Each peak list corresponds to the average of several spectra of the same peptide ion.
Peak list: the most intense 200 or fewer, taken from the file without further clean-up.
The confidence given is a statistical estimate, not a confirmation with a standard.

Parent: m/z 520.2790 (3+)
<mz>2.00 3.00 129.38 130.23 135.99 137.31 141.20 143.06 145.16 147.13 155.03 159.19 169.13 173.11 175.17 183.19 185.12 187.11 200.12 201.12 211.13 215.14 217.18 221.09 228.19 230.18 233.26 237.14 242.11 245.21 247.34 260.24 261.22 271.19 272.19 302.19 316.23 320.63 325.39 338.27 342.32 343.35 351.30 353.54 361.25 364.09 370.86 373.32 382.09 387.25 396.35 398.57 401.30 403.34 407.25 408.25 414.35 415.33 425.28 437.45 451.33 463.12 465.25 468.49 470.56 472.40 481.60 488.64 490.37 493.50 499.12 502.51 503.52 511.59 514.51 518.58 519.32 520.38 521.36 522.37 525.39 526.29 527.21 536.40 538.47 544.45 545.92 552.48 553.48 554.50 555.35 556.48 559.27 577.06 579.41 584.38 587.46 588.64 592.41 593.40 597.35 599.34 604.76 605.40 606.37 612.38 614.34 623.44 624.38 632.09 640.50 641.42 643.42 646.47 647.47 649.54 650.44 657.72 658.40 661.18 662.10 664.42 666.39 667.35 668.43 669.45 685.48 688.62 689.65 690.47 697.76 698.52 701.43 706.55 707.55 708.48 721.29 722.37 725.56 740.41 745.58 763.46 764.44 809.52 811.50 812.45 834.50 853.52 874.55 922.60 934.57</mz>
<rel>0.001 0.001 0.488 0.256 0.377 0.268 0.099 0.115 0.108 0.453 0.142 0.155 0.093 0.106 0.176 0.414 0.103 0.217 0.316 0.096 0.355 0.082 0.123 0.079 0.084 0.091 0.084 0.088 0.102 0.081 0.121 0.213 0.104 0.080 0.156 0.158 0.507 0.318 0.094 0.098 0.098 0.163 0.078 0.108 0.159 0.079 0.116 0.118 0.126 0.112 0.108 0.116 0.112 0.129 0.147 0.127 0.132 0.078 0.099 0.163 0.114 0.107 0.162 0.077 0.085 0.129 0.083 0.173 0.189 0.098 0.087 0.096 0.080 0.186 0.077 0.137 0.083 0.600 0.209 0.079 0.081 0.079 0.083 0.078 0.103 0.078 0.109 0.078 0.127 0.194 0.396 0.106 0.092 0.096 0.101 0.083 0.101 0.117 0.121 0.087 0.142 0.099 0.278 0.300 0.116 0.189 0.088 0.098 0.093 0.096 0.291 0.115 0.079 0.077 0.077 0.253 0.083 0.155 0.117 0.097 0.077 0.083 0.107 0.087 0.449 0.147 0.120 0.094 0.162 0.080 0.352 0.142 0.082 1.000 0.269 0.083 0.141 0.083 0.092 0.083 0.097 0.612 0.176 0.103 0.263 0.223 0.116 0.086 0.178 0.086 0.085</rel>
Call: FPRPGLQGTDETLK
Assignment confidence: confident
Mods: none; Molecular formula: C69H111N19O22; Intensity explained: 21%; Cleavages seen: 11 of 13; Residues the ladder does not order: F1-P2, P4-G5
Ions assigned:
706.55  y13++ or y6
763.46  y7
147.13  y1
668.43  b6
555.35  b5
605.40  y5
260.24  y2
490.37  y4
764.44  y7 13C
361.25  y3
669.45  b6 13C
217.18  a2
606.37  y5 13C
401.30  b3
556.48  b5 13C
853.52  b8
245.21  b2
514.51  precursor-H2O+++

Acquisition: Source species: Zea mays. The experiment used HCD for fragmentation. MS2 resolution: low (0.5 m/z tolerance).